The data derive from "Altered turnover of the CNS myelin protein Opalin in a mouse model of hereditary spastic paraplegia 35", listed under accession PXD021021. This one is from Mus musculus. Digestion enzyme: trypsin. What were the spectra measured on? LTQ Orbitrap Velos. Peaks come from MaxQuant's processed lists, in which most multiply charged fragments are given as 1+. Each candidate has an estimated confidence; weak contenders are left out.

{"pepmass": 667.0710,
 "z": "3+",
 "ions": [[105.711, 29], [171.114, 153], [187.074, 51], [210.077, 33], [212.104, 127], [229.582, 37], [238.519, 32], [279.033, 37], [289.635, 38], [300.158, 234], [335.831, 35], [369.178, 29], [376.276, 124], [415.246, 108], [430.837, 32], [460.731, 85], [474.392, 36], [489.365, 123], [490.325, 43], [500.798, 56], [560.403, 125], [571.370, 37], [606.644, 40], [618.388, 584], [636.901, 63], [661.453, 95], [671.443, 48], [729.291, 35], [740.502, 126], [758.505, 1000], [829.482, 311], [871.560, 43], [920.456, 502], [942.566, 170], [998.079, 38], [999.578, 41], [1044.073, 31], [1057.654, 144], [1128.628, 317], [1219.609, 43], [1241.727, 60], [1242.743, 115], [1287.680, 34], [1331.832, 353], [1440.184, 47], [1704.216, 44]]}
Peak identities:
ion	m/z
internal IG	171.114
internal GE	187.074
internal PN	212.104
internal IGE	300.158
y1	376.276
y2	489.365
b2	490.325
y3	560.403
b3	618.388
y4	661.453
y5-H2O	740.502
y5	758.505
b5	829.482
b6	942.566
b7	999.578
y8	1057.654
b8	1128.628
b9	1241.727
Possible sequences: {"[TMT6plex]-FIQPNIGELPTALK[TMT6plex]": "99%"}
Theoretical neutral mass: 1998.1919 Da
Matched intensity: 65%
From protein: Cytoskeleton-associated protein 5 (Ckap5, A2AGT5)
Residues: 893-906
Organism: Mus musculus
Measured neutral mass: 1998.191 Da